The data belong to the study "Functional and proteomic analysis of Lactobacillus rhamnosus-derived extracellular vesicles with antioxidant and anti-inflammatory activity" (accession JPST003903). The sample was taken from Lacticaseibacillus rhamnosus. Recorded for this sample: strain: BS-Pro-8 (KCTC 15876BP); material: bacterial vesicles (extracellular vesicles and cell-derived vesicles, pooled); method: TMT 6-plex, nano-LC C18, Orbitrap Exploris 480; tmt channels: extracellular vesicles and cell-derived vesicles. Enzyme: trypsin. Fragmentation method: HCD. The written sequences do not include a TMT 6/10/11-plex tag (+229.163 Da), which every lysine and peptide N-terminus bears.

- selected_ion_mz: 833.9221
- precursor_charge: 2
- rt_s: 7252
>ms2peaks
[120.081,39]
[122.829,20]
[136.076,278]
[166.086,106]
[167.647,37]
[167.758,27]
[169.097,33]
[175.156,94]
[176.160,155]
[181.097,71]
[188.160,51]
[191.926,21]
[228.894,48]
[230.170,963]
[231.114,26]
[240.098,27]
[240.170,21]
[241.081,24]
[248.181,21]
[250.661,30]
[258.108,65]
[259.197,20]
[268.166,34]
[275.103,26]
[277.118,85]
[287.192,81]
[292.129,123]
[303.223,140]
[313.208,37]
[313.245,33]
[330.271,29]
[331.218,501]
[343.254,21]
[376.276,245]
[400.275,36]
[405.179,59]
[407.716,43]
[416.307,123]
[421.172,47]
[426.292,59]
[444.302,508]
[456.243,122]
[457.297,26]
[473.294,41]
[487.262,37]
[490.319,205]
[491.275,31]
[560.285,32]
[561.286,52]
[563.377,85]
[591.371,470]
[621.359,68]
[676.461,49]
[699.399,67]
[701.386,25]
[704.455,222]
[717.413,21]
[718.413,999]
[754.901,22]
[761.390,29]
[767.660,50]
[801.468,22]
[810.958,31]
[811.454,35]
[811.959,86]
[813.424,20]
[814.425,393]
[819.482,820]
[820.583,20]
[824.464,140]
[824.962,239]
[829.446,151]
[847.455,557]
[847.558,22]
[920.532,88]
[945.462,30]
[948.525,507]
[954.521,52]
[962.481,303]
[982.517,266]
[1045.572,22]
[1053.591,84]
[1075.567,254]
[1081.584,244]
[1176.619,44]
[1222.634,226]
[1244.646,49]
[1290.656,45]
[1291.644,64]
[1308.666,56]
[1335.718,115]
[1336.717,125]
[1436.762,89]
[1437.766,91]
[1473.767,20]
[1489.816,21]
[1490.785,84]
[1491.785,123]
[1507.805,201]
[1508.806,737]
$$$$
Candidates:
  LNNQDPAVYQEF, highly likely
Calculated monoisotopic mass: 1665.8201 Da | Precursor error: +5.7 ppm | Bond coverage: 8 of 11 | Order not shown by the fragments: N3-Q4, P6-A7, Q10-E11
Explained peaks:
120.081 → immonium F
136.076 → immonium Y
166.086 → y1
230.170 → tag ion
277.118 → y2-H2O
343.254 → b1
405.179 → y3-H2O
457.297 → b2
699.399 → b4
814.425 → b5
954.521 → a7
982.517 → b7
1053.591 → a8
1081.584 → b8
1244.646 → b9
Probably co-isolated: TLFLDEPMNK, charge 2, m/z 833.47; its peaks: y1 376.276, b2 444.302, y2 490.319, b3 591.371, y3 621.359, b4 704.455, y4 718.413, b5 819.482, y5 847.455, b6 948.525, y6 962.481, b7 1045.572, y7 1075.567, b8 1176.619, y8 1222.634, b9 1290.656, y9 1335.718